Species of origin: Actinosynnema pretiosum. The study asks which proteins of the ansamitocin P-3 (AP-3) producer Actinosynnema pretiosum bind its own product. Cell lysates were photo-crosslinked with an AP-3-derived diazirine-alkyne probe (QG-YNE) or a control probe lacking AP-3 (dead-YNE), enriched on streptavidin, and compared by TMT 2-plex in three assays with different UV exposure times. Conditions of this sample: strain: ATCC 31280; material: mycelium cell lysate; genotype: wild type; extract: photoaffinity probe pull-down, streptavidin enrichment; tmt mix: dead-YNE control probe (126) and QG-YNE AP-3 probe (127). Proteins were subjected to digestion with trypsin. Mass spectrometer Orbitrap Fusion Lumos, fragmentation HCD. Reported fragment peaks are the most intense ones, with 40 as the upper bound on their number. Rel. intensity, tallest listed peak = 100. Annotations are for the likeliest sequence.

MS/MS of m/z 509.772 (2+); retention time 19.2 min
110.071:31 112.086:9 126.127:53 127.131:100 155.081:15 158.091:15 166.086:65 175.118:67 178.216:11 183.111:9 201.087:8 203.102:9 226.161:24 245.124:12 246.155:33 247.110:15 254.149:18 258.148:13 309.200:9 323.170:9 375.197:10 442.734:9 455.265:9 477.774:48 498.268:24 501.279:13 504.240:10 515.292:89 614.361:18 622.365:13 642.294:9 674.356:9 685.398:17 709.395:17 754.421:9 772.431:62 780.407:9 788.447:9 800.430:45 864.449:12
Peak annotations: 175.118 (y1 +R); 515.292 (y5); 258.148 (y5++); 614.361 (y6 +V); 685.398 (y7 +A); 772.431 (y8 +S); 247.110 (b2 +VM[Oxidation]); 504.240 (b5 +SAV); 158.091 (y1-NH3); 245.124 (y2-NH3); 498.268 (y5-NH3); 754.421 (y8-H2O); 183.111 (b2-CH4SO); 477.774 (parent-CH4SO++); 254.149 (VPG internal); 112.086 (immonium R-NH3)
Possible peptides:
- VM[Oxidation]SAVPGVSR [0.99]
Modified residues: oxidation on M2 | Formula: C42H75N13O14S | Calculated monoisotopic mass: 1017.5277 Da | Bonds covered: 5 of 9 | Protein: Response regulator transcription factor (KCV87_23290, A0AA45R252) | Residues: 20-29 | Organism: Actinosynnema pretiosum | Measured neutral mass: 1017.529 Da | Residues whose order the peaks leave open: V1-M2, P6-S9